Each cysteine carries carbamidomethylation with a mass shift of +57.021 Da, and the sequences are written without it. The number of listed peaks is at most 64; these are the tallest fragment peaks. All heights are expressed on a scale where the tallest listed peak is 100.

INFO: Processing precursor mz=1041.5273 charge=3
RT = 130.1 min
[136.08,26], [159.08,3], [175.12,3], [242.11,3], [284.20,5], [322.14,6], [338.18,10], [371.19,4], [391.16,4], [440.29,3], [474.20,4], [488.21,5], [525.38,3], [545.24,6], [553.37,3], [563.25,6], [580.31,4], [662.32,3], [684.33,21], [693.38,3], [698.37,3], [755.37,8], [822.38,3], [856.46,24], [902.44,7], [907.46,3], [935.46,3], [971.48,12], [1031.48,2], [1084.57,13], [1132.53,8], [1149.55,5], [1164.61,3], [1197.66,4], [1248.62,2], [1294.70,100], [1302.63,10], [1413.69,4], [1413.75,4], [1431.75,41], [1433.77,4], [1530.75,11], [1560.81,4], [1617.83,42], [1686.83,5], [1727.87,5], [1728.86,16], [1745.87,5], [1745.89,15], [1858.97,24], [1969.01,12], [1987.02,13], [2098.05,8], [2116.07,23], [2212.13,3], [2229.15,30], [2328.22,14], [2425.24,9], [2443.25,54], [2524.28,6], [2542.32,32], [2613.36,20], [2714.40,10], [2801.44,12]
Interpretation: TGYSTAVDVLEQLQGEHPIIDYILEYR
Reliability: high, 99%
Chemical formula: C141H216N34O46; Monoisotopic mass: 3121.5608 Da; Precursor error: -0.2 ppm; Explained intensity: 76%; Measured neutral mass: 3121.560 Da
Peaks accounted for: immonium Y 136.08, b2 159.08, y1 175.12, b3 322.14, y2 338.18, int. LEQ 371.19, b4-H2O 391.16, b6-H2O 563.25, y4 580.31, b7-H2O 662.32, y6 856.46, y7 971.48, y8 1084.57, y19^2+ 1164.61, y9 1197.66, y10 1294.70, y11-H2O 1413.75, y12 1560.81, y13 1617.83, y14-H2O 1727.87, y14-NH3 1728.86, y14 1745.89, y15 1858.97, y16-H2O 1969.01, y16 1987.02, y17-H2O 2098.05, y17 2116.07, y18-NH3 2212.13, y18 2229.15, y19 2328.22, y20-H2O 2425.24, y20 2443.25, y21 2542.32, y22 2613.36, y23 2714.40, y24 2801.44

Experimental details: Species of origin: Staphylococcus aureus. The sample was digested using trypsin. Mass spectrometer: Orbitrap Fusion Lumos.